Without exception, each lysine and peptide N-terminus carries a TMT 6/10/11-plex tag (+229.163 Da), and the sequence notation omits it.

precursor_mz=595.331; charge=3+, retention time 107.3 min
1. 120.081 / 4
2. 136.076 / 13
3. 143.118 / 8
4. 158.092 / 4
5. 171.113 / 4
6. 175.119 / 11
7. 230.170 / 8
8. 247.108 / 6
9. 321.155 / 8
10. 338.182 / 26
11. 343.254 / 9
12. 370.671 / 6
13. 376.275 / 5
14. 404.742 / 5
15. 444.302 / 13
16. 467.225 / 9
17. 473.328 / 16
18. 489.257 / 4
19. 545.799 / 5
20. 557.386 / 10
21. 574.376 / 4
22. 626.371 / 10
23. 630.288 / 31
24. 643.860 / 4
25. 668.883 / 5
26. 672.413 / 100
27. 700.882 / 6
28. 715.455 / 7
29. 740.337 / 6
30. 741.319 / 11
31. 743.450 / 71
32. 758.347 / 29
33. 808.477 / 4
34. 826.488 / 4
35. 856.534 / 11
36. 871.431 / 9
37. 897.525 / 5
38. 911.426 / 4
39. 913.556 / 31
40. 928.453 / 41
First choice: LTLDALGLQYEYR (99%)
Chemical formula: C79[13C]4H131N18[15N]O24; Calculated monoisotopic mass: 1782.9719 Da; Matched intensity: 85%
Labelled peaks:
- 136.076: Y immonium
- 143.118: int. LG-CO
- 158.092: y1-NH3+
- 171.113: int. LG
- 175.119: y1+
- 230.170: cleaved tag
- 321.155: y2-NH3+
- 338.182: y2+
- 343.254: b1+
- 370.671: y5-H2O++
- 444.302: b2+
- 467.225: y3+
- 557.386: b3+
- 630.288: y4+
- 672.413: b4+
- 715.455: a5+
- 740.337: y5-H2O+
- 741.319: y5-NH3+
- 743.450: b5+
- 758.347: y5+
- 856.534: b6+
- 871.431: y6+
- 911.426: y7-NH3+
- 913.556: b7+
- 928.453: y7+

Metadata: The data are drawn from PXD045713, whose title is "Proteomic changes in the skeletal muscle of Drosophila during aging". The analysed material came from Drosophila melanogaster. Sample details: run type: fraction series; strain: w1118; material: thorax (skeletal muscle), male; mixed conditions: age 1 week and 8 weeks; fraction: 6. For digestion, trypsin was used. Instrument and fragmentation method: Orbitrap Fusion, HCD.